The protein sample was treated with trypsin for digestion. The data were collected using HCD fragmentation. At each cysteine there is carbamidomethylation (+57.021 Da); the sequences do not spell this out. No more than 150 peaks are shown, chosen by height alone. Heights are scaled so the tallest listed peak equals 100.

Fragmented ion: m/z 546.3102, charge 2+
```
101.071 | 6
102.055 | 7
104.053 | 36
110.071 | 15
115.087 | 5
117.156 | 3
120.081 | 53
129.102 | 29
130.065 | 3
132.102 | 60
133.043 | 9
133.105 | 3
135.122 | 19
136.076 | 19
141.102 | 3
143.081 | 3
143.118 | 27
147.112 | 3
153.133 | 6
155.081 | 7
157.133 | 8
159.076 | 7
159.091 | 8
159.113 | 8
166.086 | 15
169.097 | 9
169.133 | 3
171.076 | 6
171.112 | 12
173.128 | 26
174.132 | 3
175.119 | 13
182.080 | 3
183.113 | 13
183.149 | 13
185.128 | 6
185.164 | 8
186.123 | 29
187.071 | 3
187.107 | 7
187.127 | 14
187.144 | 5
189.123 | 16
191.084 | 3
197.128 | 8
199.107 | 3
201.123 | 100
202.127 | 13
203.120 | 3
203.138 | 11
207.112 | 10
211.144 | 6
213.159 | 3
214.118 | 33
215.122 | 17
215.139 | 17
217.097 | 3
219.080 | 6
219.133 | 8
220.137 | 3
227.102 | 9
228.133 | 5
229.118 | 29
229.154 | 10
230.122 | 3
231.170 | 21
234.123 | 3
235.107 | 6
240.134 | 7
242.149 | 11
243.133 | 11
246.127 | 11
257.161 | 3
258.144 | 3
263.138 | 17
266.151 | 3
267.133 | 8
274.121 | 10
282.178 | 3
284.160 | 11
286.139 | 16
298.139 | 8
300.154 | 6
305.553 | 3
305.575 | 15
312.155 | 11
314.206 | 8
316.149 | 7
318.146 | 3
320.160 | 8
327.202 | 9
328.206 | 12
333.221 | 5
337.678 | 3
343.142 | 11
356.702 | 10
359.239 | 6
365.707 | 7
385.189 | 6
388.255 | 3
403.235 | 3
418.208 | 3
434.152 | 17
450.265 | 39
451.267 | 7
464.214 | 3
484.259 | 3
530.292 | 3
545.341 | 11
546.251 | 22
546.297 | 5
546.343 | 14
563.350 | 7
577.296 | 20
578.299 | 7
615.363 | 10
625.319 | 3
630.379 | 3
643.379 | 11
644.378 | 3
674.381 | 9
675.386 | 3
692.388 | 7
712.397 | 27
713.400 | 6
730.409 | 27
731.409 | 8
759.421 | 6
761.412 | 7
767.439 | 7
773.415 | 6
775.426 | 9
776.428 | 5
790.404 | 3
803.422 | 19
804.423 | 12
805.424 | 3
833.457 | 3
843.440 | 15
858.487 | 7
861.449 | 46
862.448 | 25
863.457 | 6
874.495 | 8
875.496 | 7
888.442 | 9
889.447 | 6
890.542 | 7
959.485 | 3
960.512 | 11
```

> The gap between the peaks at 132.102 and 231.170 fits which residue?
The gap comes to 99.068. The residue that fits is valine (V), residue mass 99.068.

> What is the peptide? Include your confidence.
KGSISGISMVL
Chance of being right: 99%

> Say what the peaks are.
imm(M) (104.053); y1 (132.102); y1 M+1 (133.105); b2-17 (169.097); b2 (186.123); y2-18 (213.159); b5-18^2 (228.133); y2 (231.170); int GSI-18 (240.134); int GSI (258.144); int SMV (318.146); b8-18^2 (356.702); b8^2 (365.707); b6 (530.292); b7 (643.379); b7 M+1 (644.378); b8-18 (712.397); b8-18 M+1 (713.400); b8 (730.409); b8 M+1 (731.409); a9 (833.457); b9-18 (843.440); b9 (861.449); b9 M+1 (862.448); b9 M+2 (863.457); b10 (960.512)

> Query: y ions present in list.
y1 and y2.

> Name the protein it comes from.
ATP synthase F(0) complex subunit f, mitochondrial (Atp5mf, P56135), residues 54 to 64.